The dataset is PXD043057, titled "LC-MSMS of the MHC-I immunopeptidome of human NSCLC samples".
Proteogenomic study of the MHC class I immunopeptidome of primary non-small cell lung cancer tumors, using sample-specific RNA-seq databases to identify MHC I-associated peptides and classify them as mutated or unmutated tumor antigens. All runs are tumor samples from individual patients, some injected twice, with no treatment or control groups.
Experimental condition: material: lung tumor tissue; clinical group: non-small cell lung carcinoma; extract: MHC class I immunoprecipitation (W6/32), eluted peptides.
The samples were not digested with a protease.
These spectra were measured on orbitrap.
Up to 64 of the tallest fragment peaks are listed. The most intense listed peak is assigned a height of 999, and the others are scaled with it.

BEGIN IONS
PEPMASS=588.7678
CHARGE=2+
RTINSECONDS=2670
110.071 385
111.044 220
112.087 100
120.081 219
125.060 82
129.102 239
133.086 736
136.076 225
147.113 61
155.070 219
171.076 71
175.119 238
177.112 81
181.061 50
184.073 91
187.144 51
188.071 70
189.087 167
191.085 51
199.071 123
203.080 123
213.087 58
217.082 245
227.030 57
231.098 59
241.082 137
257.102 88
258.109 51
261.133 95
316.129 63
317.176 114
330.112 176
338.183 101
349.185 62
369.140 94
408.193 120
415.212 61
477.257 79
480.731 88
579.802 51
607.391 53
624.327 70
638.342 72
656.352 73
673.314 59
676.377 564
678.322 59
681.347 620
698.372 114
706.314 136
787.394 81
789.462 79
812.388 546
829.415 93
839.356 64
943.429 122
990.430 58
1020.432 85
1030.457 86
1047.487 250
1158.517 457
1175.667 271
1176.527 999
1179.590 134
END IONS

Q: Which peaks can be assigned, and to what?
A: 175.119 (y1 +R); 338.183 (y2 +Y); 698.372 (y5 +GFR); 829.415 (y6 +M); 415.212 (y6(2+)); 480.731 (y7(2+) +M); 1047.487 (y8 +S); 217.082 (b2 +ES); 839.356 (b7); 477.257 (y3-NH3); 624.327 (y4-NH3); 681.347 (y5-NH3); 812.388 (y6-NH3); 943.429 (y7-NH3); 1030.457 (y8-NH3); 199.071 (b2-H2O); 330.112 (b3-H2O); 189.087 (a2); 1176.527 (p); 112.087 (imm. R-NH3); 120.081 (imm. F); 136.076 (imm. Y)

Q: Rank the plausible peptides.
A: {"ESMMGFRYR": "99%"}